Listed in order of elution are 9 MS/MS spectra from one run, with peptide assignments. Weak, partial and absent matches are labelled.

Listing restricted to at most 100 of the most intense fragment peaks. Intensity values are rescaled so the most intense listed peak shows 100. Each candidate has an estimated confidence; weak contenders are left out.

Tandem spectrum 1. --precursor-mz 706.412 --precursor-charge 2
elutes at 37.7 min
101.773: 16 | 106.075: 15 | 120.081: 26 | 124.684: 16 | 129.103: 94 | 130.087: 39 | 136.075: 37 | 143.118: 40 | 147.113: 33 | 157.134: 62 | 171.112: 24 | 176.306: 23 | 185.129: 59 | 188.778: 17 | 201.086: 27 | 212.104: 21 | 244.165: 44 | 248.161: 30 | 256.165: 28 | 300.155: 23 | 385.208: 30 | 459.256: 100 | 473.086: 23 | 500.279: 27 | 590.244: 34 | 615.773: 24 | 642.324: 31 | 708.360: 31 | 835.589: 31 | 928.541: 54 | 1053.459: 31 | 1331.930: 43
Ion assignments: y1 +K = 147.11, y2 +T = 248.16, y4 +PN = 459.26, y8 = 928.54, b2 +AI = 185.13, b3 +A = 256.17, b4 +E = 385.21, y1-H2O = 129.10, y1-NH3 = 130.09, a2 = 157.13, int(AEV) = 300.16
Best hit: AIAEVLLKDPNTK (confident)
Calculated mass: 1410.8082 Da
Organism: Candida albicans

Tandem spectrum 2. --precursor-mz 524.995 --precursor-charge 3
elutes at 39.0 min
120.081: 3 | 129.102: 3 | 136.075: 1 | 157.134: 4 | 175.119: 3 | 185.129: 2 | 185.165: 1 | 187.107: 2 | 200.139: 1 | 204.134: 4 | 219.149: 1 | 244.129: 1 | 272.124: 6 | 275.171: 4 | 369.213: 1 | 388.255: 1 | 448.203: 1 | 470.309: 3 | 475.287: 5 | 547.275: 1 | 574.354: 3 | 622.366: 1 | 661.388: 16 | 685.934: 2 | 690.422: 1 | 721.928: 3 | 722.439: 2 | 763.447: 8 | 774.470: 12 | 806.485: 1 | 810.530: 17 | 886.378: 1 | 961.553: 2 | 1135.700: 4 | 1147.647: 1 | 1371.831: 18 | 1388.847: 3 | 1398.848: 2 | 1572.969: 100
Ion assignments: y1 +R = 175.12, y4 +PVV = 470.31, y7 +ALR = 810.53, y10 +PID = 1135.70, y12 +PR = 1388.85, b2 +IA = 185.13, b7 = 763.45, b13 = 1398.85, y12-NH3 = 1371.83, y13-NH3++ = 721.93, a2 = 157.13, prec = 1572.97
Best hit: IAPRPIDALRPVVR (fairly confident)
Calculated mass: 1571.9624 Da
Organism: Candida albicans

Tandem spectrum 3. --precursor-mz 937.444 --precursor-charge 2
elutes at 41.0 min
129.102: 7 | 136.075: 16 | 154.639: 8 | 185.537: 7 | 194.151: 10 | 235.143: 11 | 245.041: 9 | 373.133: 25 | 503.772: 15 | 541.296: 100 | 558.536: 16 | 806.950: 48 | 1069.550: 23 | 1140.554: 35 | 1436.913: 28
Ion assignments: y5 = 541.30, y12 = 1140.55, y1-H2O = 129.10, a2 = 235.14, int(DEQ) = 373.13, immonium Y = 136.08
Best hit: YVDEQVAAAEADAPPEAK (tentative)

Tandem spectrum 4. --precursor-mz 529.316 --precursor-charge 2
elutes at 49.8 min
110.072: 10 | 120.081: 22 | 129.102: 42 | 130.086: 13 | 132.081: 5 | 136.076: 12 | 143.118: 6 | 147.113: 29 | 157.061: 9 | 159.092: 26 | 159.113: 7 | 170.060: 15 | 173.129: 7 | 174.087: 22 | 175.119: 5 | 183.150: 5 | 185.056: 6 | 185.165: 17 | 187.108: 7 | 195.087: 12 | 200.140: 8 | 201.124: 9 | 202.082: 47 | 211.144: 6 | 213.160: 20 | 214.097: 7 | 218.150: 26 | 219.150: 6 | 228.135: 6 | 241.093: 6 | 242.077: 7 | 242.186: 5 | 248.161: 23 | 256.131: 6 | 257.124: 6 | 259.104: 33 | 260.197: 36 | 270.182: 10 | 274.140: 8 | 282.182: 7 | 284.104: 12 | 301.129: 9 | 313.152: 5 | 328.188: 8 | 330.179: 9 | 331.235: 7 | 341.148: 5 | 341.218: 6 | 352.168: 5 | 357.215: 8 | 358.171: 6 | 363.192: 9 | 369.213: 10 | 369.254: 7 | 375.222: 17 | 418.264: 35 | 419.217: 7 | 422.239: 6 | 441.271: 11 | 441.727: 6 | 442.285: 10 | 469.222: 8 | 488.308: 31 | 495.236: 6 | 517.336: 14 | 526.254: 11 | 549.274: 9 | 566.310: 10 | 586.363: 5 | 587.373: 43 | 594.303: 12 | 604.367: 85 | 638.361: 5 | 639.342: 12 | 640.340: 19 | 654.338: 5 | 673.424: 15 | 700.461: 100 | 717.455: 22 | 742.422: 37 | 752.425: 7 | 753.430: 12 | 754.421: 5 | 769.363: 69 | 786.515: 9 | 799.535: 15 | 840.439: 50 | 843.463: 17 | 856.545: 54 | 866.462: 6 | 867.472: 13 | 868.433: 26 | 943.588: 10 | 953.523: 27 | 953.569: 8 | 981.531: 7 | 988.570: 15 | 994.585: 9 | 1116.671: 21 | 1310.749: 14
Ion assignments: y1 +K = 147.11, y2 +L = 260.20, y3 +D = 375.22, y4 +I = 488.31, y5 +V = 587.37, y6 +L = 700.46, y7 +V = 799.54, y8 +G = 856.55, y9 +S = 943.59, b2 +NS = 202.08, b3 +G = 259.10, b4 +V = 358.17, y1-H2O = 129.10, y1-NH3 = 130.09, y2-H2O = 242.19, y3-H2O = 357.22, b2-NH3 = 185.06, b3-H2O = 241.09, b3-NH3 = 242.08, b4-NH3 = 341.15, a2 = 174.09, a4 = 330.18, int(GVL) = 270.18, int(VID) = 328.19, int(LVID) = 441.27
Best hit: NSGVLVIDLK (confident)
Calculated mass: 1056.6179 Da
Organism: Candida albicans

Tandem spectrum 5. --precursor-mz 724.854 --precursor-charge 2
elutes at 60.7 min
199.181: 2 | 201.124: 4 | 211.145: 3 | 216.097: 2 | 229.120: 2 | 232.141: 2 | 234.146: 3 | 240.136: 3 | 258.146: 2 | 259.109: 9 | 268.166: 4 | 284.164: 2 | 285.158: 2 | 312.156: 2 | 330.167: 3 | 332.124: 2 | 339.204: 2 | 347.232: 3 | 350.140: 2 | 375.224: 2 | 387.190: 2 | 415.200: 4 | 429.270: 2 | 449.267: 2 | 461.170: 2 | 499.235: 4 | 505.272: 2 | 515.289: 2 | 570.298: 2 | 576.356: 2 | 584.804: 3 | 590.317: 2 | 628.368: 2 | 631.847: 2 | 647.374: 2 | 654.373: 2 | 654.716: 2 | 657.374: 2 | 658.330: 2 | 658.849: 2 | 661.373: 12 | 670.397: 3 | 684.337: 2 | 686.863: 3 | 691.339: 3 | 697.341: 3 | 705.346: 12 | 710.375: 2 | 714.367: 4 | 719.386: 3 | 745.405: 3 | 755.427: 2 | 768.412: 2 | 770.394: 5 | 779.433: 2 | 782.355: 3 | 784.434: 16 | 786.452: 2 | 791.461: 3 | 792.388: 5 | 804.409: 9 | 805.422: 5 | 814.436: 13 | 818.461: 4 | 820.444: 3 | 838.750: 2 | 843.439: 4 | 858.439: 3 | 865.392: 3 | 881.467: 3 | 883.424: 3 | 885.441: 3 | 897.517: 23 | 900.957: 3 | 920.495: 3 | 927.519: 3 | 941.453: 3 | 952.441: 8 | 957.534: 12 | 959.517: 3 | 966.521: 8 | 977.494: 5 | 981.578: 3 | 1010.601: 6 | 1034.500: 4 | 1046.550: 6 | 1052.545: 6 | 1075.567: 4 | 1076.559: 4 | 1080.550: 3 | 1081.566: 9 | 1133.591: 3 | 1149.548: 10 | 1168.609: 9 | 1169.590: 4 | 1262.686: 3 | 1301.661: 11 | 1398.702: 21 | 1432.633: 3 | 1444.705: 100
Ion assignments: y4 = 505.27, y6 +GE = 691.34, y7 +T = 792.39, y9 +LE = 1034.50, y10 +D = 1149.55, b3 +LWD = 415.20
Best hit: LWDLETGETTQR (fairly confident)
Calculated mass: 1447.6943 Da
Organism: Candida albicans

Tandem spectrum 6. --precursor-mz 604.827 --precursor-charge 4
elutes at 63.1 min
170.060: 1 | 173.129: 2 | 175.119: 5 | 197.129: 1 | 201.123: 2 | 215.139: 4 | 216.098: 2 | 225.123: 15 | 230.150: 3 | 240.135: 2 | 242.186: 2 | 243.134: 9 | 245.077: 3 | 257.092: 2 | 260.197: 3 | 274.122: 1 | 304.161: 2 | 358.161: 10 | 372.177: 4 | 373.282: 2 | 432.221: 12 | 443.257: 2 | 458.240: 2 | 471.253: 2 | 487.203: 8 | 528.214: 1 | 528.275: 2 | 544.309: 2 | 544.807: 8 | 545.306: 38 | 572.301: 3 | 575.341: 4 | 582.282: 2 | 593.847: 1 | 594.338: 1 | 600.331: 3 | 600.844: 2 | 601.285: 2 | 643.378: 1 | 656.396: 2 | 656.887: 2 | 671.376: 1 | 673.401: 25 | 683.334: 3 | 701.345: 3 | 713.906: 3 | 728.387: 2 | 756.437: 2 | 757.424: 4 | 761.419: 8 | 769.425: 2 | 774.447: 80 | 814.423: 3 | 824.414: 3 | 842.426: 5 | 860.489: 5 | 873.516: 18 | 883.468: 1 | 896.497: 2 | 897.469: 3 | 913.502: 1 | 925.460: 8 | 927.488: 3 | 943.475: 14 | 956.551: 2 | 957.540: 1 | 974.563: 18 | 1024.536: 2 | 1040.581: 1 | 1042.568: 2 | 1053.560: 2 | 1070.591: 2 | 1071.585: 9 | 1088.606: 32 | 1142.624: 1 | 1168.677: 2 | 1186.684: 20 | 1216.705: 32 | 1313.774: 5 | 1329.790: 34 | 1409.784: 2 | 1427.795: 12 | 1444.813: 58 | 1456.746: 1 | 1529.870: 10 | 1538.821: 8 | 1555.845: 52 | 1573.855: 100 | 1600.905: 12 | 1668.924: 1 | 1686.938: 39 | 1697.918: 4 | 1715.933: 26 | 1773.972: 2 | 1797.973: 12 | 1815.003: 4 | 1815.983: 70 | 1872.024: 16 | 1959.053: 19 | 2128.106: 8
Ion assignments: y2 +LK = 260.20, y3 +I = 373.28, y5 +SD = 575.34, y6 +W = 761.42, y7 +V = 860.49, y10 +PTK = 1186.68, y10++ = 593.85, y13 +SQK = 1529.87, y14 +A = 1600.91, y15 +D = 1715.93, y16 +V = 1815.00, y17 +G = 1872.02, y18 +S = 1959.05, b4 = 458.24, y2-H2O = 242.19, y10-H2O = 1168.68, y13-H2O++ = 756.44, y15-H2O = 1697.92, y16-NH3 = 1797.97, y19-NH3 = 2128.11, prec-H2O++++ = 600.33
Best hit: TGIWSGVDASQKPTKVWSDILK (confident)
Calculated mass: 2415.2798 Da
Organism: Candida albicans

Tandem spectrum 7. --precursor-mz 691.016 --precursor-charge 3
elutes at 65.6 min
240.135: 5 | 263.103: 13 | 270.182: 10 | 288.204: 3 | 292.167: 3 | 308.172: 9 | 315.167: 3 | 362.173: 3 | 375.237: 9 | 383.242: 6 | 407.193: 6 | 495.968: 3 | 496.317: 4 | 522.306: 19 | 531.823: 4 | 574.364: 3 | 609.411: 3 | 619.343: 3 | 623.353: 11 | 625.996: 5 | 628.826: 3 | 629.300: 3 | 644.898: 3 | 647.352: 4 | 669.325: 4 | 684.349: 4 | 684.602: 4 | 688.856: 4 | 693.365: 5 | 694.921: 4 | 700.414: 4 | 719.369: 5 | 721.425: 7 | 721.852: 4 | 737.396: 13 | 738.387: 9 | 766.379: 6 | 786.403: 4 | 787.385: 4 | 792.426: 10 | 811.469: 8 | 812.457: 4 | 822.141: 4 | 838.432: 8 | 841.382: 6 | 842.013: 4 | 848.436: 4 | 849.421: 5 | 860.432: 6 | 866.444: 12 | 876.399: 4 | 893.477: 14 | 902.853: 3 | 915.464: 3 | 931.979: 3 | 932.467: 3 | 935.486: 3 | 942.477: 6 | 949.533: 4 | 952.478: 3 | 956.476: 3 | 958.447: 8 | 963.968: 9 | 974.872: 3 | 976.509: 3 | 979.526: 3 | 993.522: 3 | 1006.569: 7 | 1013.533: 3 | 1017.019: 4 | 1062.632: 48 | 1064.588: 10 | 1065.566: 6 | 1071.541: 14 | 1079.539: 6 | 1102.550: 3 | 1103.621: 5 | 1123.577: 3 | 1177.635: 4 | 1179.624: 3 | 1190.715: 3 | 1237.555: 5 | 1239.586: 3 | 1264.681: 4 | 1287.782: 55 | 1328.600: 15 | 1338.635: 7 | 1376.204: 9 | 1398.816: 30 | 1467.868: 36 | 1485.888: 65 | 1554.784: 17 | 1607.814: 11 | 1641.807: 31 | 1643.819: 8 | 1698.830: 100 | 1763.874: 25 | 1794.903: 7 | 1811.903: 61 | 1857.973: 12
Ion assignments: y5 = 574.36, y6 +F = 721.43, y8 +DL = 949.53, y10 +LD = 1177.64, y11 +S = 1264.68, y16 = 1763.87, y17++ +V = 931.98, b3 +AHV = 308.17, b12 = 1237.56, b9-H2O = 876.40
Best hit: AHVPDDTASLDDLFADLKK (fairly confident)
Calculated mass: 2070.0269 Da
Organism: Candida albicans
Likely interfering peptide: AVVFDTNGGQLVYKDYPVPTPKPNELLIHVK (5+, m/z 691.18): b3 = 270.18, y3 = 383.24, y5 = 609.41, y9 = 1062.63, b11 = 1102.55, y11 = 1287.78, y13 = 1485.89, b15 = 1607.81

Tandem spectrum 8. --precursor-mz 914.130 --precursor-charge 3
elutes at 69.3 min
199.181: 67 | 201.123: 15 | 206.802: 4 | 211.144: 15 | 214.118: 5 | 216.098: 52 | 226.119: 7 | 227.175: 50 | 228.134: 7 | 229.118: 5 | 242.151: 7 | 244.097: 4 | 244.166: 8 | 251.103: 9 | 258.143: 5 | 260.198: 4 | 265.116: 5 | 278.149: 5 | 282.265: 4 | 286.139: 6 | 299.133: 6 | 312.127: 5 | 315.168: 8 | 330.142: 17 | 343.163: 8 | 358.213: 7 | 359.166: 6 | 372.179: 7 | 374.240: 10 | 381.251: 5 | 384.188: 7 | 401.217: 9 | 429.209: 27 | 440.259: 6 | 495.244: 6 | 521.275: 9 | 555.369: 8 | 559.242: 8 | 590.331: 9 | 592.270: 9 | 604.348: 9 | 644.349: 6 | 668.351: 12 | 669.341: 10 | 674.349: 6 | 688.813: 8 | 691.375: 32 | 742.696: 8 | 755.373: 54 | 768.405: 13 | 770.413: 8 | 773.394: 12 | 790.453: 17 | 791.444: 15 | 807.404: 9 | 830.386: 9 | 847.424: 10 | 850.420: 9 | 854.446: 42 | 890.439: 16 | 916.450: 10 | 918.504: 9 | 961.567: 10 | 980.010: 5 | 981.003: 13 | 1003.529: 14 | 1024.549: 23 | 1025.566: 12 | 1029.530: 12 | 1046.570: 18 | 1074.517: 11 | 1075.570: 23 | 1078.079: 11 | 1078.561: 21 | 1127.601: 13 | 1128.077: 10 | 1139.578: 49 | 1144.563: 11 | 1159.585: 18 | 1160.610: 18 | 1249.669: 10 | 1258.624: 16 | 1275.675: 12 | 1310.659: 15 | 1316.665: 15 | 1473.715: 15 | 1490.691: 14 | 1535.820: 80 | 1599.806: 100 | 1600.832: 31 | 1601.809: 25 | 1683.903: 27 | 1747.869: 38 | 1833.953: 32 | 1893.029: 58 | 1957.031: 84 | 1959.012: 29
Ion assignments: y2 +LK = 260.20, y3 +N = 374.24, y4 +M(+15.99) = 521.28, y5 +F = 668.35, y6 +S = 755.37, y7 +V = 854.45, y9 +GL = 1024.55, y10 +D = 1139.58, b2 +II = 227.18, b8 = 770.41, b13 = 1316.67, b16 +DGI = 1601.81, y5-CH4SO = 604.35, y6-CH4SO = 691.38, a2 = 199.18, int(IGG) = 228.13, int(DGI) = 286.14, int(GIDG) = 343.16
Best hit: IIIGGNSDKTSTEDGIDGLVSFM(+15.99)NLK (fairly confident)
Calculated mass: 2739.3637 Da
Organism: Candida albicans

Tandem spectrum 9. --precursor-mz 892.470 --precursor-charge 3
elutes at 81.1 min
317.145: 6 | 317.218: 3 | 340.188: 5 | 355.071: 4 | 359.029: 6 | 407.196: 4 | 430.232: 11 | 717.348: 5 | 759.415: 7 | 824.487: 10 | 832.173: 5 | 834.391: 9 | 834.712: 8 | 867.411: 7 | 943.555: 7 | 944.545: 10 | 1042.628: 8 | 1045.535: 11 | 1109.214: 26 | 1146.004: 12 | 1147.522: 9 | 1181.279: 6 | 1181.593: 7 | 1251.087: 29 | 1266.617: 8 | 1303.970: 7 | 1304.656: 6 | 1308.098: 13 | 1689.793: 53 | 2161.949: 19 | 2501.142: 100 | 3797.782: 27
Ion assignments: y7 = 759.42, y9 +AL = 943.56, y10 +V = 1042.63, b10 = 1045.54
Best hit: LAFNGVGKEEPNFTEVALIADEIAK (tentative)

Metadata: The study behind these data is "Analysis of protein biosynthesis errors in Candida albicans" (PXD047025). The specimen is from Candida albicans. The study develops mass spectrometry and bioinformatics pipelines to detect low-level amino acid misincorporation across the Candida albicans proteome. It compares a wild-type strain with an engineered strain that misincorporates leucine at high levels at CUG codons. Each lysate was split into 8 gel fractions, and the fractions were reinjected using exclusion lists. Glass-bead lysis, then 12% SDS-PAGE with 8 gel fractions per lane and in-gel tryptic digestion. C18 nanoLC with a 92 min gradient on a Q Exactive, DDA top-10 HCD. Reinjections used exclusion lists of the most abundant peptides. Digestion of the proteins employed trypsin. Measured on Q Exactive.